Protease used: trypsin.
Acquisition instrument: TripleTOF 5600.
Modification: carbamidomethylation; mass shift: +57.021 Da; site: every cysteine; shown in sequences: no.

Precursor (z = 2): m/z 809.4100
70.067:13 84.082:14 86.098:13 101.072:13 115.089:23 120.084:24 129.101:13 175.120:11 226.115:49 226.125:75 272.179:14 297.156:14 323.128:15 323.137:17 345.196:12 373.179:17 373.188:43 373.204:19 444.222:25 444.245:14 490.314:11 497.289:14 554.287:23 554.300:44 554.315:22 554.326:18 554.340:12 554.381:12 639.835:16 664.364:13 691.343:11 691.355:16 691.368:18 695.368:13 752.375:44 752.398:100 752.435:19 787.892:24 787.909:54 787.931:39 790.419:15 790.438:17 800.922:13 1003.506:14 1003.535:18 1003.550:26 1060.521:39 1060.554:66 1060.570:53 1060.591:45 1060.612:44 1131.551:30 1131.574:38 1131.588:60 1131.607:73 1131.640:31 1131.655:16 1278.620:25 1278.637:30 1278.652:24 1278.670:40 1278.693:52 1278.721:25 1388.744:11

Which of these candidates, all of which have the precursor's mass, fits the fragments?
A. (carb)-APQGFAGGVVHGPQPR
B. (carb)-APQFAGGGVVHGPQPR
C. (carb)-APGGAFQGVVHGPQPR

(carb)-APQFAGGGVVHGPQPR, labeled B. Match counts for b and y ions: 9 for A, 11 for B and 6 for C.

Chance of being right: 85%
Peak identities: {"imm P": 70.067, "imm Q": 101.072, "y1": 175.120, "b3-NH3": 323.137, "PQF internal": 373.188, "y4": 497.289, "y5": 554.300, "y13 2+": 639.835, "y6": 691.368, "y15 2+": 752.398, "y7": 790.438, "y10": 1003.550, "y11": 1060.570, "y12": 1131.607, "y13": 1278.670}